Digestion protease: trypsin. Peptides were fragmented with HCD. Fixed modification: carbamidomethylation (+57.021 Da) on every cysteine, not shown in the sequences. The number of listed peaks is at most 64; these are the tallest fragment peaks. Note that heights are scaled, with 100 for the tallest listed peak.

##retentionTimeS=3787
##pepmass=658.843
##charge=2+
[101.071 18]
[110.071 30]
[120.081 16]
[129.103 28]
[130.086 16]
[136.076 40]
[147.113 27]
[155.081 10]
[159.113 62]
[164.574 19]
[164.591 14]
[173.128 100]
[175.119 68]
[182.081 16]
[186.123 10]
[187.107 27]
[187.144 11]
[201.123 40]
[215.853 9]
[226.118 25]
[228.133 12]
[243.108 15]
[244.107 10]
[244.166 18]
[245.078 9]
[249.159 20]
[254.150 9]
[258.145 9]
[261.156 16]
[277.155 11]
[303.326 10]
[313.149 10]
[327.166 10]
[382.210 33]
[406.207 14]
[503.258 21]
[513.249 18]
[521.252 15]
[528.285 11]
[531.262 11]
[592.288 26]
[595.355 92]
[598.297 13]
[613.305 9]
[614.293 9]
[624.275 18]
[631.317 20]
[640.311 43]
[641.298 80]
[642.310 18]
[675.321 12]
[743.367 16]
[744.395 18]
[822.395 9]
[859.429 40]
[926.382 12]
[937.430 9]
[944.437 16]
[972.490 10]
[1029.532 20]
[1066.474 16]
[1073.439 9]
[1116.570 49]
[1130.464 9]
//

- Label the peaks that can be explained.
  {"y1 +K": 147.113, "y2 +N": 261.156, "y4 +NQ": 503.258, "y5 +Q": 631.317, "y6 +L": 744.395, "y7 +D": 859.429, "y9 +GL": 1029.532, "y10 +S": 1116.570, "b2 +SL": 201.123, "y1-H2O": 129.103, "y1-NH3": 130.086, "y5-NH3": 614.293, "b4-H2O": 327.166, "a2": 173.128, "internal LSG": 258.145, "imm. Q": 101.071}

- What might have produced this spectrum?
  SLSGLDLQNQNK
Assignment confidence: 99%
Other contenders: none

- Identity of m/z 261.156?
  The ion y2 gives the peak at m/z 261.156; it corresponds to the last 2 residues (NK), charge 1+.

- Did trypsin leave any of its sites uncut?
  No site was missed.

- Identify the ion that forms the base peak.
  m/z 173.128 is a2: the first 2 residues (SL), charge 1+, minus CO.